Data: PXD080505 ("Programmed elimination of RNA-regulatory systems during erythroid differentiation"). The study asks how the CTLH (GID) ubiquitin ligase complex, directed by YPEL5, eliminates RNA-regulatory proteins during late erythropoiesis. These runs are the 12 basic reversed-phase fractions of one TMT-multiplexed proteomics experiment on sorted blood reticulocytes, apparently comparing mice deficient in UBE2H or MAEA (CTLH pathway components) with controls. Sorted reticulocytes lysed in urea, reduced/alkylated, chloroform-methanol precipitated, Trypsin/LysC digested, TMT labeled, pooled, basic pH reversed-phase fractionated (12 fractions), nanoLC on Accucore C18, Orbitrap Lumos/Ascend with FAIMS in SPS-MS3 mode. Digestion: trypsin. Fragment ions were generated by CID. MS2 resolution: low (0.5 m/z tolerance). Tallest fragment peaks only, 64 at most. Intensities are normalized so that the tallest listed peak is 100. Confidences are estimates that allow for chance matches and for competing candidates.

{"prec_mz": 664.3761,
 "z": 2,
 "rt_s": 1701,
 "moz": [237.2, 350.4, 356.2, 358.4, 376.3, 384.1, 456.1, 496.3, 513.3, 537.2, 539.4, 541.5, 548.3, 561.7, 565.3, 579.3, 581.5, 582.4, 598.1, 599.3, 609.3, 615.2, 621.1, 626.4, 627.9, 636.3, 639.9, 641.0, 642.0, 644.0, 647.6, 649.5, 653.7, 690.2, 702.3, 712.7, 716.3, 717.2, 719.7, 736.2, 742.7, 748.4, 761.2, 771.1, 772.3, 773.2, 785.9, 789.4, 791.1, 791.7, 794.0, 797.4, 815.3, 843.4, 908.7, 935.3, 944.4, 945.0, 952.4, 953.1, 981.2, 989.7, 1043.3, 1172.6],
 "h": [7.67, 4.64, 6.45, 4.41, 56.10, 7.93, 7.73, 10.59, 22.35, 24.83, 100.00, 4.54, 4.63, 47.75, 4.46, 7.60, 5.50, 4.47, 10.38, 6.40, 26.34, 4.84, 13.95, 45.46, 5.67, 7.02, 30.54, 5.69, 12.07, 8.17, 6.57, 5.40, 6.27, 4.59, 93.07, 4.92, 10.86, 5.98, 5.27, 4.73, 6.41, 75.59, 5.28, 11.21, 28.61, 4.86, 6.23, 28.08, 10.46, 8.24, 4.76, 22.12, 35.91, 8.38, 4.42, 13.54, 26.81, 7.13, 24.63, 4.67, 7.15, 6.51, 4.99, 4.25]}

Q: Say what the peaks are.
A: 539.4 -> y2 | 702.3 -> y3 | 376.3 -> y1 | 626.4 -> b6 | 815.3 -> y4 | 772.3 -> b7-NH3 | 789.4 -> b7 | 944.4 -> y5 | 609.3 -> b6-NH3 | 952.4 -> b8 | 513.3 -> b5 | 797.4 -> y4-H2O | 935.3 -> b8-NH3 | 496.3 -> b5-NH3 | 384.1 -> b4 | 579.3 -> y7^2 | 356.2 -> a4 | 773.2 -> b7-NH3+i

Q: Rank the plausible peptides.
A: {"VANVELYYK[TMT6plex]": 0.99}

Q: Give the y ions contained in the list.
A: y1, y2, y3, y4, y5 and y7.

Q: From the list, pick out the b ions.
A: b4, b5, b6, b7 and b8.

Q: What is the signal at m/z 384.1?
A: The peak at m/z 384.1 is assigned to b4, which represents the first 4 residues (VANV), charge 1+.